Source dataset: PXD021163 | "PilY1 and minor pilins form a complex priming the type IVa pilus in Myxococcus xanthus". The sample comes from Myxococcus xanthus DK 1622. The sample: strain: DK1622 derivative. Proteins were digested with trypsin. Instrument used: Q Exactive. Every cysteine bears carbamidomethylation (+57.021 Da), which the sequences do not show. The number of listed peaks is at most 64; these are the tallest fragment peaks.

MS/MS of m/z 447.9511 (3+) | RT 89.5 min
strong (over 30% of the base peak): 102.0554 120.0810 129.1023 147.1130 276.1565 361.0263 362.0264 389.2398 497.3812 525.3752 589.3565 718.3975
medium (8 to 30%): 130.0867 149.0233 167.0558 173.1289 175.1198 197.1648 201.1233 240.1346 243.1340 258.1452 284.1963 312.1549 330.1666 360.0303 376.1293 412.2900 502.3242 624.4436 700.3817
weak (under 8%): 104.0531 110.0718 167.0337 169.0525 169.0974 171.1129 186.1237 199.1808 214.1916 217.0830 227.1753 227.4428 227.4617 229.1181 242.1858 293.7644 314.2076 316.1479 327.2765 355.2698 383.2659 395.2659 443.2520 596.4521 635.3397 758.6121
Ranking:
1) KILGLVESLLEK 99%
Calculated monoisotopic mass: 1340.8279 Da
Precursor error: +2.7 ppm
Cleavages seen: 10 of 11
Neutral mass: 1340.831 Da
Residues the ladder does not order: K1-I2
Annotated peaks: [(525.38, "b(5)"), (718.40, "y(6)"), (389.24, "y(3)"), (589.36, "y(5)"), (129.10, "y(1)-H2O"), (276.16, "y(2)"), (102.06, "imm E"), (497.38, "a(5)"), (147.11, "y(1)"), (412.29, "b(4)"), (258.15, "y(2)-H2O"), (201.12, "internal SL"), (700.38, "y(6)-H2O"), (624.44, "b(6)"), (330.17, "internal ESL"), (284.20, "internal ILG"), (312.15, "internal ESL-H2O"), (173.13, "internal SL-CO"), (243.13, "internal LE"), (130.09, "y(1)-NH3"), (502.32, "y(4)"), (214.19, "a(2)"), (395.27, "b(4)-NH3"), (229.12, "internal VE"), (327.28, "a(3)"), (355.27, "b(3)"), (227.18, "internal IL"), (443.25, "internal ESLL"), (242.19, "b(2)"), (596.45, "a(6)"), (199.18, "internal IL-CO"), (314.21, "internal SLL"), (217.08, "internal ES"), (171.11, "internal LG"), (383.27, "internal LGLV"), (316.15, "internal VES")]